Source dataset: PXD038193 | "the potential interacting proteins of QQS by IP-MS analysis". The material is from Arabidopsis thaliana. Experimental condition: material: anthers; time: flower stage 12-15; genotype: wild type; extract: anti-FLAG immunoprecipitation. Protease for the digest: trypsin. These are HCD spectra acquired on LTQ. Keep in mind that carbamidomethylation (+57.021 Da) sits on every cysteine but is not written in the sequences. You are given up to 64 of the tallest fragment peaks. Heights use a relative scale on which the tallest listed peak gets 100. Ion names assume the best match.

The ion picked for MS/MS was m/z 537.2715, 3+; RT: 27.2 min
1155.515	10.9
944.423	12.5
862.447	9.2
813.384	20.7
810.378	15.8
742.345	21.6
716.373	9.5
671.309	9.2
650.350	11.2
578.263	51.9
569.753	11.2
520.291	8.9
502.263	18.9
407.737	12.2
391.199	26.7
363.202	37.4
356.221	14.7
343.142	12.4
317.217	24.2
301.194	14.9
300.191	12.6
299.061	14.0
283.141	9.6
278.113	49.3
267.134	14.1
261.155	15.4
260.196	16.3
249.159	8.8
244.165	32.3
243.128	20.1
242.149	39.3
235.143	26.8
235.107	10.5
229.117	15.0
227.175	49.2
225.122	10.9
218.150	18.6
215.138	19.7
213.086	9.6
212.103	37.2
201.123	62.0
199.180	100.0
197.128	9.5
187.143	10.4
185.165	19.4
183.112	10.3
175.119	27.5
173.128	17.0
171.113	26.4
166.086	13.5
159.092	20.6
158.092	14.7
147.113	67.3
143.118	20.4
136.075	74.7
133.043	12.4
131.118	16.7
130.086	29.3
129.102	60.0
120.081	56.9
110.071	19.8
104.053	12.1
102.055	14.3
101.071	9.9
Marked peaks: 102.055: immonium E, 104.053: immonium M, 110.071: immonium H, 129.102: y1-H2O, 130.086: y1-NH3, 147.113: y1, 199.180: a2, 201.123: y2-NH3, 218.150: y2, 227.175: b2, 343.142: internal PNM, 356.221: b3, 569.753: y11-NH3++, 578.263: y11++, 671.309: y6, 742.345: y7, 813.384: y8, 944.423: y9, 1155.515: y11
Top candidate: LLEVPNMAANSHDAK 0.99
Modified residues: none
Monoisotopic mass: 1608.7930 Da
Precursor mass error: -0.2 ppm
Intensity explained: 40%
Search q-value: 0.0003
Observed mass: 1608.793 Da